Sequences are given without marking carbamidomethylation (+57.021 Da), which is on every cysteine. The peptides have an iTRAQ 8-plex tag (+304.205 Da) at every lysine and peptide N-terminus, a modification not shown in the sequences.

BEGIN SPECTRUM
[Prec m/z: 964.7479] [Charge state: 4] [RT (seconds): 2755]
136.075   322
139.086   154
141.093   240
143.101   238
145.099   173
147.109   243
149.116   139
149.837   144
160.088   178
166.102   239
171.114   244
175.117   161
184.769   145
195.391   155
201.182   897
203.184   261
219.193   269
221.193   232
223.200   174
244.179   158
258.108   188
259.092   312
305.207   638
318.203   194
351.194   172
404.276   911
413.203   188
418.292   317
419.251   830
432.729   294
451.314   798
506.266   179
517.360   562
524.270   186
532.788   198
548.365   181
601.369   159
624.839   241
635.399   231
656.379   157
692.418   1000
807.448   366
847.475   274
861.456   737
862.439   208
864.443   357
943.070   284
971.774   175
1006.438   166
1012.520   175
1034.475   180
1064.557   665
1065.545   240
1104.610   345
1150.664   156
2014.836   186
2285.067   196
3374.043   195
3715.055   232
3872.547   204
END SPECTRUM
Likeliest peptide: VINDNFGLAEGLM(+15.99)TTVHSMTATQPTVDGPSK (confidence 0.50); VINDNFGLAEGLMTTVHSM(+15.99)TATQPTVDGPSK (confidence 0.35)
Protein match: Glyceraldehyde-3-phosphate dehydrogenase (MAE_34890, B0JMM6)
Position in protein: 166-196
Species: Microcystis aeruginosa
Measured neutral mass: 3854.962 Da
Matched peaks for the leading candidate:
692.418: y4
404.276: b1
451.314: y1
1064.557: b7
305.207: tag ion
517.360: b2
807.448: y5
1104.610: y8
635.399: y3
862.439: y14++
318.203: y3++
258.108: internal AEG

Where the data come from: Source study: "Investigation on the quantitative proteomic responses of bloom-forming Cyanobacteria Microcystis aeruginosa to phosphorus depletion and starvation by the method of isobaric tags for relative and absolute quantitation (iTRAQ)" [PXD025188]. This sample is of Microcystis aeruginosa origin. Conditions of this sample: strain: FACHB-905; material: cells; medium: BG-11 with varied phosphorus; time: 7 days; mixed conditions: phosphorus 5.4 mg/L (2 replicates), 0.054 mg/L (3 replicates), 0 mg/L (3 replicates); fraction: SCX fraction 7. Digestion was done with trypsin. Setup: Q Exactive HF, HCD.